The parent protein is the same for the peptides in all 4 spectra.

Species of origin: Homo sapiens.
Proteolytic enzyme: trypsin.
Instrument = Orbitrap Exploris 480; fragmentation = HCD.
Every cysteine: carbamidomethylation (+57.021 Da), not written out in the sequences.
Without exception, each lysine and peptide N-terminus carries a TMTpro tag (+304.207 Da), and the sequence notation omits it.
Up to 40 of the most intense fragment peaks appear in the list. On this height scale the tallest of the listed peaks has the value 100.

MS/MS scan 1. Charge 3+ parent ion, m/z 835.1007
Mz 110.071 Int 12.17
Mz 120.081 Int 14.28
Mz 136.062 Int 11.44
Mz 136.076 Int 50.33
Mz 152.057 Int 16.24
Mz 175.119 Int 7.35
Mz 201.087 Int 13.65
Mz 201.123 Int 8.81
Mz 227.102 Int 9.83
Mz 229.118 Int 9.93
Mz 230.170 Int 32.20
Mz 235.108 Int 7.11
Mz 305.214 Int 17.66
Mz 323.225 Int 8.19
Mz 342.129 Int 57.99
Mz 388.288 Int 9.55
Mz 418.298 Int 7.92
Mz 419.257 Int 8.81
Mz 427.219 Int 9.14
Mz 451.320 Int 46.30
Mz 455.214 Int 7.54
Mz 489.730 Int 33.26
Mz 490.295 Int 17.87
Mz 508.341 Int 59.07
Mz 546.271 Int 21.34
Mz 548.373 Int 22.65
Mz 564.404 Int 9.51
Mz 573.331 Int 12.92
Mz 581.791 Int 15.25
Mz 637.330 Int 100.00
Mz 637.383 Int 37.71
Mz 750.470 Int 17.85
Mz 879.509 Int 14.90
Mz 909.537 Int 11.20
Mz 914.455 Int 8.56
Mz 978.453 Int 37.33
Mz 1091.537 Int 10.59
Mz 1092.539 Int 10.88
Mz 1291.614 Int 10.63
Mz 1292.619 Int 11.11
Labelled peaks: y1+ +K (451.32), y2+ +G (508.34), y3+ +E (637.38), y4+ +I (750.47), y5+ +E (879.51), b1+ +N (419.26), b2+ +A (490.30), b3+ +M(+15.99) (637.33), b6+ +PED (978.45), b7+ +I (1091.54), b9+ +AE (1291.61), b3-CH4SO+ (573.33), b6-CH4SO+ (914.46), int(AE) (201.09), int(DI-CO) (201.12), int(PE) (227.10), int(DI) (229.12), int(YA) (235.11), int(PED) (342.13), int(PEDI) (455.21), immonium Y (136.08), whole tag (305.21), b7+ 13C (1092.54), b9+ 13C (1292.62)
Top hit: NAM(+15.99)PEDIAEYAVEIEGK
Match probability: 99%
Runners-up: -

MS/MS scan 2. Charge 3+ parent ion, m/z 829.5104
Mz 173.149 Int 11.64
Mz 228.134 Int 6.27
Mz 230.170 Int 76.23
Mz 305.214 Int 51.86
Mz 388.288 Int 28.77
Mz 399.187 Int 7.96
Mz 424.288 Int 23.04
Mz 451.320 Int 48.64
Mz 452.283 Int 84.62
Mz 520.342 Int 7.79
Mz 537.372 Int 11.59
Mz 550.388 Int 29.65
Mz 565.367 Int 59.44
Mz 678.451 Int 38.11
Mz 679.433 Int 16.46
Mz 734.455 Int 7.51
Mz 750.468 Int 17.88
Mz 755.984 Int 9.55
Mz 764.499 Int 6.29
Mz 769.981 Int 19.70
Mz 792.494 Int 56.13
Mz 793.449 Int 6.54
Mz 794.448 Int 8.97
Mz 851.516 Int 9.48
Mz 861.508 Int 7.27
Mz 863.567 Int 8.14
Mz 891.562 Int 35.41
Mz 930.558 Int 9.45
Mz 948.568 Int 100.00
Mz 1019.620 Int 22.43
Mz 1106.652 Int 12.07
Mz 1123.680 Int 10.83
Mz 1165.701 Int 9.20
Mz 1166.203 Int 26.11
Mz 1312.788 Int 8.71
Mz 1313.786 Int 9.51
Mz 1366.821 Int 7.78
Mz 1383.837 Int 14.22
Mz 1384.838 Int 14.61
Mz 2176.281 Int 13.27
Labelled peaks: y1+ +K (451.32), y2+ +V (550.39), y3+ +E (679.43), y4+ +A (750.47), y5+ +T (851.52), y6+ +P (948.57), y8++ +SK (734.46), b1+ +F (452.28), b2+ +I (565.37), b3+ +L (678.45), b4+ +N (792.49), b5+ +V (891.56), b6+ +Q (1019.62), b7+ +S (1106.65), b8++ +K (769.98), y6-H2O+ (930.56), a1+ (424.29), a2+ (537.37), a4+ (764.50), a5+ (863.57), int(LN) (228.13), int(PTAE) (399.19), int(SK) (520.34), whole tag (305.21)
Top hit: FILNVQSKPTAEVK
Match probability: 99%
Runners-up: -

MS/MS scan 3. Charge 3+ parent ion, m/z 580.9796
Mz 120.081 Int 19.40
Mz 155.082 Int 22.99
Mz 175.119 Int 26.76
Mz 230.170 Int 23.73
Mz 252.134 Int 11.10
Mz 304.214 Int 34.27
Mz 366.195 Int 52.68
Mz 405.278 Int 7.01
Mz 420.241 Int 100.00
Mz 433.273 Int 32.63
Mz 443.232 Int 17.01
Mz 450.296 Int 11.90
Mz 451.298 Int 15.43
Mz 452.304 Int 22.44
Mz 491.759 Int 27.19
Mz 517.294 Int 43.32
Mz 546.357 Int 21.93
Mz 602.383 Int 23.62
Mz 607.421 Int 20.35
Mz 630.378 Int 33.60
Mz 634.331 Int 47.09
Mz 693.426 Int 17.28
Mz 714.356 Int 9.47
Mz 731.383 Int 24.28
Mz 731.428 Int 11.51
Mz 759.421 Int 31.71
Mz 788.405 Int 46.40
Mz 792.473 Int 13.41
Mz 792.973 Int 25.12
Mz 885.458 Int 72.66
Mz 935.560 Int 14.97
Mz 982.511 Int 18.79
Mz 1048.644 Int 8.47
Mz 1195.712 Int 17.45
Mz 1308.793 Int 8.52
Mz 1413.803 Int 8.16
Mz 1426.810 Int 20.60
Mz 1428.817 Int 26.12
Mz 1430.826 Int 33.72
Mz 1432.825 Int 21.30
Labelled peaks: y1+ +R (175.12), y5+ (634.33), y6+ +P (731.38), y6++ (366.20), y7+ +G (788.41), y8+ +P (885.46), y8++ (443.23), y9+ +P (982.51), y9++ (491.76), b1+ +D (420.24), b2+ +P (517.29), b3+ +I (630.38), b4+ +E (759.42), y6-NH3+ (714.36), a3+ (602.38), a4+ (731.43), int(PG) (155.08), int(PPG) (252.13), immonium F (120.08)
Top hit: DPIEPPGPPTNFR
Match probability: 99%
Runners-up: -
Likely also present: QIFLGGVDKR, 3+, precursor 581.02. Ions: b2+ (546.36), y2+ (607.42), b3+ (693.43), y6+ (935.56), y7+ (1048.64), y8+ (1195.71), y9+ (1308.79)

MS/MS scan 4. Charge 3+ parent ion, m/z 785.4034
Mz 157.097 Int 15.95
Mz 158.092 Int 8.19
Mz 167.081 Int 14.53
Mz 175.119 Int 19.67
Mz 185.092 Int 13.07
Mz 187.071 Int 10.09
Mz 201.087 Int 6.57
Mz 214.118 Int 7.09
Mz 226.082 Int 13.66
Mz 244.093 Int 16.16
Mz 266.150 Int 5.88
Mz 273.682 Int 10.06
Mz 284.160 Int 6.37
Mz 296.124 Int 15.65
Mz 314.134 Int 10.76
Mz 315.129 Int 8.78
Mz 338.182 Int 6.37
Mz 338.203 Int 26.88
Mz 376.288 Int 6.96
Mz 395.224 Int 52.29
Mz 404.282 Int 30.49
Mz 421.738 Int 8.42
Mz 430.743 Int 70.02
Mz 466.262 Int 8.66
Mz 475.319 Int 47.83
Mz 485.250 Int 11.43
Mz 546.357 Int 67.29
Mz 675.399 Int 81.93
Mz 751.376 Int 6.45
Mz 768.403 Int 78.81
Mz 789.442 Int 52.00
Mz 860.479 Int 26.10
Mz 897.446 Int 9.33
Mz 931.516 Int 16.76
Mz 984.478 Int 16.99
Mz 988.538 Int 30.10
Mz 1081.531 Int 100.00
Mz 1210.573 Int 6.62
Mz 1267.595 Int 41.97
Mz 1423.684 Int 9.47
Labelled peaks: y1+ +R (175.12), y2+ +Y (338.18), y3+ +F (485.25), y6+ +PSV (768.40), y7+ +E (897.45), y8+ +S (984.48), y9+ +P (1081.53), y10+ +E (1210.57), y11+ +G (1267.60), y13+ +GV (1423.68), b1+ +V (404.28), b2+ +A (475.32), b3+ +A (546.36), b4+ +E (675.40), b5+ +N (789.44), b6+ +A (860.48), b7+ +A (931.52), b8+ +G (988.54), y1-NH3+ (158.09), y6-NH3+ (751.38), a1+ (376.29), int(GV) (157.10), int(PS-H2O) (167.08), int(PS) (185.09), int(GE) (187.07), int(AE) (201.09), int(GVG) (214.12), int(EN-H2O) (226.08), int(EN) (244.09), int(PSV-H2O) (266.15), int(PSV) (284.16), int(EPS-H2O) (296.12), int(EPS) (314.13), int(AEN) (315.13)
Top hit: VAAENAAGVGEPSEPSVFYR
Match probability: 99%
Runners-up: -

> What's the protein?
Titin (TTN, Q8WZ42).